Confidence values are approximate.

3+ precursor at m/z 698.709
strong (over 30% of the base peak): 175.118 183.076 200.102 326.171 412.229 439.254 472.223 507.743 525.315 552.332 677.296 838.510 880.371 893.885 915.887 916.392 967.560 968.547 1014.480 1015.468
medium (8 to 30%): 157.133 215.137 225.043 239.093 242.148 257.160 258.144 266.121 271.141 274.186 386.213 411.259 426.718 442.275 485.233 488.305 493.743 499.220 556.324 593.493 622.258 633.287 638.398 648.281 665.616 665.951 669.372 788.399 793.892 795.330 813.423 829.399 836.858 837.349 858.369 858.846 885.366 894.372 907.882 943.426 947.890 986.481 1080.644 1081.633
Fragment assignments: y2-H2O+ 257.160; y2-NH3+ 258.144; b3+ 386.213; y3+ 412.229; b8++ 472.223; b9++ 507.743; y4+ 525.315; y5+ 638.398; b6+ 669.372; b7+ 829.399; y7+ 838.510; b8+ 943.426; y8+ 967.560; a9+ 986.481; b9+ 1014.480; y9+ 1080.644
Proposed sequence: TQRPSVC(+57.02)NAIESLLIHQK
Match probability: 99%
Next best: none in contention
Modifications: carbamidomethylation on C7 | Chemical formula: C89H152N28O28S | Intensity explained: 35% | Species: Bacillus atrophaeus | Precursor neutral mass: 2093.105 Da

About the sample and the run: Organism(s): Bacillus atrophaeus ATCC 9372. The enzyme used for digestion was trypsin. Acquisition instrument: Q Exactive HF.